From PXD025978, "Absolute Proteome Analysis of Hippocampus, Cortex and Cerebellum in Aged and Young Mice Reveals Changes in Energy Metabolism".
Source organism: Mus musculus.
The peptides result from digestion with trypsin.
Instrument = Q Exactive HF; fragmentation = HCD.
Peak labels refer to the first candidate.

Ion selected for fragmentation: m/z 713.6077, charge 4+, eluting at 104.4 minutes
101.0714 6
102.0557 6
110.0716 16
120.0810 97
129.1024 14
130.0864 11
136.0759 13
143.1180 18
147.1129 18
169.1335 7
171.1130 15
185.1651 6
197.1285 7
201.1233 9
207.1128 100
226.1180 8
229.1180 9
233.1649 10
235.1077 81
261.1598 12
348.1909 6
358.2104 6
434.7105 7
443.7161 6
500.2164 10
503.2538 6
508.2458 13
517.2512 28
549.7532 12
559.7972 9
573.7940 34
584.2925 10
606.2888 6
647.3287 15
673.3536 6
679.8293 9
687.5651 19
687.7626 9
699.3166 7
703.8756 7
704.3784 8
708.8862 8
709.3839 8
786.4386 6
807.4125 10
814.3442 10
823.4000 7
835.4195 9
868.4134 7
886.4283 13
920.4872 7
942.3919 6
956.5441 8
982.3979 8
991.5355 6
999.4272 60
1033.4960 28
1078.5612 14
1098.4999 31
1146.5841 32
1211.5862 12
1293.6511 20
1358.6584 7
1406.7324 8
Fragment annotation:
y(1)+: 147.1129
y(4)+: 584.2925
y(5)+: 699.3166
y(6)+: 814.3442
y(7)+: 942.3919
y(8)+: 999.4272
y(8)++: 500.2164
y(9)+: 1098.4999
y(9)++: 549.7532
y(10)+: 1211.5862
y(10)++: 606.2888
y(11)+: 1358.6584
y(11)++: 679.8293
y(21)+++: 835.4195
b(2)+: 235.1077
b(3)+: 348.1909
b(6)+: 673.3536
y(1)-H2O+: 129.1024
y(1)-NH3+: 130.0864
y(8)-NH3+: 982.3979
a(2)+: 207.1128
internal PV-CO: 169.1335
internal PV: 197.1285
internal VE-CO: 201.1233
internal VE: 229.1180
internal FI-CO: 233.1649
internal FI: 261.1598
internal FIP: 358.2104
Imm-Q: 101.0714
Imm-E: 102.0557
Imm-H: 110.0716
Imm-F: 120.0810
Top candidate: SFIPVERSDTTFLFLVGQDDHNWK
Reliability: 99%
Formula: C131H191N33O39
Calculated monoisotopic mass: 2850.3977 Da
Precursor mass error: +1.4 ppm
Matched intensity: 61%
Bonds covered: 12 of 23
Measured neutral mass: 2850.402 Da
Residues the ladder does not order: S1-F2, P4-E6, R7-L13, H21-W23